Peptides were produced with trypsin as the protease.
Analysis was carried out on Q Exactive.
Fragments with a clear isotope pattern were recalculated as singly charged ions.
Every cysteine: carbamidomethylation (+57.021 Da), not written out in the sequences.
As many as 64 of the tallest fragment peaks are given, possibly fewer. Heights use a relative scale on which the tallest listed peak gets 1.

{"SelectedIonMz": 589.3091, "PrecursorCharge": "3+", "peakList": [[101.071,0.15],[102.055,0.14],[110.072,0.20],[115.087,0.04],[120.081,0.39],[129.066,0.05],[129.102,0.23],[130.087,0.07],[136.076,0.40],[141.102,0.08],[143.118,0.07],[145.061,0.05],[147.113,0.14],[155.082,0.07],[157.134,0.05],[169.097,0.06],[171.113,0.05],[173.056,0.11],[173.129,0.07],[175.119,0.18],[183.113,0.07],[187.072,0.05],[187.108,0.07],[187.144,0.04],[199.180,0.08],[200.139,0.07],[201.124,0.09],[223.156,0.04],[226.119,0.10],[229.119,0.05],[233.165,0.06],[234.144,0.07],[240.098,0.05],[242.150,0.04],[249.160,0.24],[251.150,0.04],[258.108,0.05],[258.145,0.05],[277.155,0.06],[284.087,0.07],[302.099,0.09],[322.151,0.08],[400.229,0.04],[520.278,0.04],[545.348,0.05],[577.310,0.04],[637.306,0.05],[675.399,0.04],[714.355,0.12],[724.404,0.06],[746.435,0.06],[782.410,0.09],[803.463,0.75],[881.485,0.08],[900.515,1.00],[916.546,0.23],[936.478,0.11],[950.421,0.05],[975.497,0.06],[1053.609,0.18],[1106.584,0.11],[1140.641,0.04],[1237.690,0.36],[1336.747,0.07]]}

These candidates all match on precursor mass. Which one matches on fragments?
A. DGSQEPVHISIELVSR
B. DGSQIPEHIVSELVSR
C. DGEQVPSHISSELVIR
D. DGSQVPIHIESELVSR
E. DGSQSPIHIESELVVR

C
Matching the b and y ions to the spectrum gives 5 for A, 2 for B, 9 for C, 2 for D and 2 for E.

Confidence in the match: 99%
Matched peaks: 101.071: Imm-Q; 102.055: Imm-E; 110.072: Imm-H; 145.061: a2; 173.056: b2; 175.119: y1; 284.087: b3-H2O; 302.099: b3; 322.151: int. PSH; 724.404: y13-NH3++; 803.463: y7; 916.546: y8; 1053.609: y9; 1140.641: y10; 1237.690: y11; 1336.747: y12